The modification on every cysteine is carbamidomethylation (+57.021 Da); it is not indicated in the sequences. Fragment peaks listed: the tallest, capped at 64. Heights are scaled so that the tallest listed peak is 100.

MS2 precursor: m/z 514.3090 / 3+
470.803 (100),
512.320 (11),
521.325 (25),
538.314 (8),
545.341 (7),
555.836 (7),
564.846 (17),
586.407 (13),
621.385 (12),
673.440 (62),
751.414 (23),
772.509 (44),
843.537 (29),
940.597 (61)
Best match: EGILSTPAVSAVIRK, firm
PTMs: none
Formula: C68H121N19O21
Precursor error: +4.4 ppm
Backbone bonds with an ion: 8 of 14
Neutral mass: 1539.905 Da
Ion assignments: 470.803 = y9^2, 512.320 = y10-18^2, 521.325 = y10^2, 555.836 = y11-18^2, 564.846 = y11^2, 586.407 = y5, 621.385 = y12^2, 673.440 = y6, 772.509 = y7, 843.537 = y8, 940.597 = y9

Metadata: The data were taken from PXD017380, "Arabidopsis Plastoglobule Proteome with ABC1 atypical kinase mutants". Species sampled: Arabidopsis thaliana. Experimental condition: strain: Col-0; time: 2.5 weeks growth; medium: soil, 16 hour photoperiod. Proteolysis: trypsin. Which instrument? Q Exactive.